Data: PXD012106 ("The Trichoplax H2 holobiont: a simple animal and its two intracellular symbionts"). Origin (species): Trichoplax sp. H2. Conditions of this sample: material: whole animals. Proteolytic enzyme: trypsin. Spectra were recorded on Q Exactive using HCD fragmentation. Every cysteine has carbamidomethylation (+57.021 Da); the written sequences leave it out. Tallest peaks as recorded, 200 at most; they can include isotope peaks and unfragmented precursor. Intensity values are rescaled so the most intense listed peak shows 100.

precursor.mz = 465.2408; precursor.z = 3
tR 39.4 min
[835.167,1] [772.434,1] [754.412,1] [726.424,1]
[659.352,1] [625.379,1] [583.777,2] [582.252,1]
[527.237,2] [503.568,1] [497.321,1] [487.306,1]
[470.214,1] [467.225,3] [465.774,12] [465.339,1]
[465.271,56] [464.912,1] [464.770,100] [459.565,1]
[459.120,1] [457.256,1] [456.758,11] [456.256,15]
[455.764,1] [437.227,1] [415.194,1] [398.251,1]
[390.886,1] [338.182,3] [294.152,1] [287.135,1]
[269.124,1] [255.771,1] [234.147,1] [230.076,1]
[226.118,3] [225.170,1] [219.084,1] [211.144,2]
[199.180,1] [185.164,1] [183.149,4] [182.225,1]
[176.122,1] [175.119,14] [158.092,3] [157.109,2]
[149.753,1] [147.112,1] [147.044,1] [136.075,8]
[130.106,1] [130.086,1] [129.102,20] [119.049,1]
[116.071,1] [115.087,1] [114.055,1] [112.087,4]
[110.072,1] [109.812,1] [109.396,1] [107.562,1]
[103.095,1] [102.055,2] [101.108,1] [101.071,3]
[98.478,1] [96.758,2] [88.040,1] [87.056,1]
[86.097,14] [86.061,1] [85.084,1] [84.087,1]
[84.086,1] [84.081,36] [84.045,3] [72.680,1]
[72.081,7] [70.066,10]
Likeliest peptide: KVLNDKNDEYR
Assignment confidence: 99%
PTMs: none
Chemical formula: C59H96N18O21
Calculated mass: 1392.6997 Da
Mass error: +0.6 ppm
Matched intensity: 29%
Peak annotations:
72.081  Imm-V
84.045  Imm-E-H2O
84.081  Imm-K-NH3
85.084  Imm-K-NH3 isotope
86.097  Imm-L/I
87.056  Imm-N
88.040  Imm-D
101.108  a1
102.055  Imm-E
112.087  Imm-R-NH3
136.075  Imm-Y
157.109  y1-H2O
158.092  y1-NH3
175.119  y1
176.122  y1 isotope
211.144  b2-NH3
338.182  y2
459.565  prec-NH3^3
467.225  y3
470.214  y7^2
527.237  y8^2
582.252  y4
583.777  y9^2